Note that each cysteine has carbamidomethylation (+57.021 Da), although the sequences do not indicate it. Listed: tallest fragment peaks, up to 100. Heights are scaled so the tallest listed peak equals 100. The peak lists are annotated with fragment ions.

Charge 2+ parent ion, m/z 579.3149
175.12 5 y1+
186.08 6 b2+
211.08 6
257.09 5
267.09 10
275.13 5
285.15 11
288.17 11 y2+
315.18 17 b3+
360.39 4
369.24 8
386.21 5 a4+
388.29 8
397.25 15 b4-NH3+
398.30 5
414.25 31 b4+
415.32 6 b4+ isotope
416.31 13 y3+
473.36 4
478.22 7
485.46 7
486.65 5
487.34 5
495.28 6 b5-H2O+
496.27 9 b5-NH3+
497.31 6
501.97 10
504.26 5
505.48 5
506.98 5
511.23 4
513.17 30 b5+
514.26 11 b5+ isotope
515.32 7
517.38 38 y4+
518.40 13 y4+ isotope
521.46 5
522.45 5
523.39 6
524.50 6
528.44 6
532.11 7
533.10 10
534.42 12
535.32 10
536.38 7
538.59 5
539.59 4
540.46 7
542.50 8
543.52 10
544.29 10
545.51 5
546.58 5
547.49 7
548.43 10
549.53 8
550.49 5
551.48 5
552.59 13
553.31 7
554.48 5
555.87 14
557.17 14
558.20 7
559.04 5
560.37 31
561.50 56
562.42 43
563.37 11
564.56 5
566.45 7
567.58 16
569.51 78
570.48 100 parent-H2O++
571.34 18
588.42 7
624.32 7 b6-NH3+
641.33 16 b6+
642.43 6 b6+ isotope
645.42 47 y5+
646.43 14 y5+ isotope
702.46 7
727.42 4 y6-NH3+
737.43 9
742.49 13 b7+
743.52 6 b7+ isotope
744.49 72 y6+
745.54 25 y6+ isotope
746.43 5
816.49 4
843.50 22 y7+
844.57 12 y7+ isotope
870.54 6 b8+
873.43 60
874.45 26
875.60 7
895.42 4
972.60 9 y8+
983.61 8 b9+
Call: ANEVVQTQLR - 99%
Modifications: none
Elemental formula: C48H84N16O17
Monoisotopic mass: 1156.6200 Da
Mass error: -4.1 ppm
Matched intensity: 44%
Measured neutral mass: 1156.615 Da

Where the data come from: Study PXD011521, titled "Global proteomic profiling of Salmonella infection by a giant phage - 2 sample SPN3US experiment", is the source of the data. The sample was digested using trypsin. The mass spectrometer used for acquisition was LTQ Orbitrap Velos. Fragment masses are of low resolution, good to about 0.5 m/z.